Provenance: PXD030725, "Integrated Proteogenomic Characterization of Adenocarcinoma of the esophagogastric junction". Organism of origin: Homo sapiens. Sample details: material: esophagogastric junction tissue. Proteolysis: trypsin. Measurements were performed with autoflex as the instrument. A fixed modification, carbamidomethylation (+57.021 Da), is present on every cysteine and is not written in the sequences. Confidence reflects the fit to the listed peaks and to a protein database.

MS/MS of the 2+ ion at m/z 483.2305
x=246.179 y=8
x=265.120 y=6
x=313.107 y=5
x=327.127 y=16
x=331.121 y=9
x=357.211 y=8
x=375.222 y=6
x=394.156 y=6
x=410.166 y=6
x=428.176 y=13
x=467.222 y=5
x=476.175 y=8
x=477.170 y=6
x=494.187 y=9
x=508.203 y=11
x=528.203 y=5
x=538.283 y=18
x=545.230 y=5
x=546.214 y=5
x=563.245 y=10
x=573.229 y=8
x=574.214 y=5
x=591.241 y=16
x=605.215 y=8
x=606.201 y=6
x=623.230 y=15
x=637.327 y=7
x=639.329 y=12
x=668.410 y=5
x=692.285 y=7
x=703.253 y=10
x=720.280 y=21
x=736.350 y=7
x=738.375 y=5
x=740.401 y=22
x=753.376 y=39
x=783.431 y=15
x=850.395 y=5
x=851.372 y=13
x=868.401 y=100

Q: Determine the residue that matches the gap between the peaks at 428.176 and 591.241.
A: The step is 163.065; tyrosine (Y) has residue mass 163.063 and matches it.

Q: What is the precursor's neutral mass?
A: 964.446 Da, calculated as (m/z − 1.00728) × 2.

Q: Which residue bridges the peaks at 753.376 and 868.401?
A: Subtraction gives 115.025, which matches the residue mass of aspartate (D) (115.027).

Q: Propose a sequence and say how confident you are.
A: PDNTYEVK
How sure: 99%

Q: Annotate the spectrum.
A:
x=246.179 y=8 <y2>
x=265.120 y=6 <int(TY)>
x=313.107 y=5 <unknown>
x=327.127 y=16 <b3>
x=331.121 y=9 <int(DNT)>
x=357.211 y=8 <y3-H2O>
x=375.222 y=6 <y3>
x=394.156 y=6 <int(TYE)>
x=410.166 y=6 <b4-H2O>
x=428.176 y=13 <b4>
x=467.222 y=5 <unknown>
x=476.175 y=8 <unknown>
x=477.170 y=6 <unknown>
x=494.187 y=9 <int(DNTY)>
x=508.203 y=11 <int(NTYE)>
x=528.203 y=5 <unknown>
x=538.283 y=18 <y4>
x=545.230 y=5 <unknown>
x=546.214 y=5 <unknown>
x=563.245 y=10 <a5>
x=573.229 y=8 <b5-H2O>
x=574.214 y=5 <b5-NH3>
x=591.241 y=16 <b5>
x=605.215 y=8 <unknown>
x=606.201 y=6 <unknown>
x=623.230 y=15 <unknown>
x=637.327 y=7 <unknown>
x=639.329 y=12 <y5>
x=668.410 y=5 <unknown>
x=692.285 y=7 <a6>
x=703.253 y=10 <b6-NH3>
x=720.280 y=21 <b6>
x=736.350 y=7 <y6-NH3>
x=738.375 y=5 <unknown>
x=740.401 y=22 <unknown>
x=753.376 y=39 <y6>
x=783.431 y=15 <unknown>
x=850.395 y=5 <y7-H2O>
x=851.372 y=13 <y7-NH3>
x=868.401 y=100 <y7>

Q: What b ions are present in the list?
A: b3, b4, b5 and b6.

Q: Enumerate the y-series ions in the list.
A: y2, y3, y4, y5, y6 and y7.

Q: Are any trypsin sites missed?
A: There are none.